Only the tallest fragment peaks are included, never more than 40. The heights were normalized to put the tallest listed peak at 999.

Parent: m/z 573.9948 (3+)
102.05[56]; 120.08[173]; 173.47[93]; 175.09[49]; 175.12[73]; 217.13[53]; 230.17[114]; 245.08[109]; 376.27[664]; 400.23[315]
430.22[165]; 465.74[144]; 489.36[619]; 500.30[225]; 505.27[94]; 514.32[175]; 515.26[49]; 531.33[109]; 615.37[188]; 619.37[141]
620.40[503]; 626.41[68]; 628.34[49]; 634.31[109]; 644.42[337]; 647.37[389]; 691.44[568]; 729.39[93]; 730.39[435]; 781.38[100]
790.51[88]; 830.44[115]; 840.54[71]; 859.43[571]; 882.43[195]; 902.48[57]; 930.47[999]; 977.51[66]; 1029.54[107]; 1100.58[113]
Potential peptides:
  (+229.16)-NGLTDEAVAMLK(+229.16) | almost certain
Theoretical neutral mass: 1718.9643 Da
Precursor error: -1.0 ppm
Explained intensity: 62%
Protein match: Fe2OG dioxygenase domain-containing protein (CTHT_0047190, G0S9U3)
Position in protein: 821-832
Organism: Chaetomium thermophilum
Measured neutral mass: 1718.963 Da
Residues whose order the peaks leave open: N1-L3
Annotation:
102.05: imm(E)
230.17: cleaved tag
245.08: int. DE
376.27: y1
489.36: y2
514.32: b3
615.37: b4
620.40: y3
691.44: y4
730.39: b5
790.51: y5
859.43: b6
902.48: a7
930.47: b7
1029.54: b8
1100.58: b9

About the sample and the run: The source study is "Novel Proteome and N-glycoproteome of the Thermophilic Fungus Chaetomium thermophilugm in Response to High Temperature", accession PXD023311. Taxon: Thermochaetoides thermophila. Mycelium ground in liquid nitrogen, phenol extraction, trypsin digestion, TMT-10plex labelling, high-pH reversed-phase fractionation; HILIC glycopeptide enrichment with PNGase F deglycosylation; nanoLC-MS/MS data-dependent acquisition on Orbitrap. Recorded for this sample: strain: CGMCC 3.17990; material: mycelium; medium: CCM medium; time: 3 days growth; temperature: 30, 50 and 55 °C mixed in one TMT set; fraction: 2. Enzyme: trypsin. Spectra were recorded on Q Exactive Plus using HCD fragmentation.